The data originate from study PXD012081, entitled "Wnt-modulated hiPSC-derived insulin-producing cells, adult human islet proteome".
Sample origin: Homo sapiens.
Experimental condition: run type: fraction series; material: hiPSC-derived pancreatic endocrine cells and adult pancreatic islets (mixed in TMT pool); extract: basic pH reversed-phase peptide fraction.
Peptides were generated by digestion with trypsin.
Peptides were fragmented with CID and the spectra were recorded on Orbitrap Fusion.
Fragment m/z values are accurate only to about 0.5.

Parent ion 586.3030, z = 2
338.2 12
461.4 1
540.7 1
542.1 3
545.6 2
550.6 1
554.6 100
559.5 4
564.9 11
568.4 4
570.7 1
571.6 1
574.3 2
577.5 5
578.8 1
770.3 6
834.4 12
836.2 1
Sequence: [+229.1629]-AM[+15.9949]TVGEYR (weak, 60%)
Labelled peaks: y2+ (338.2), b6+ (834.4), p-H2O++ (577.5)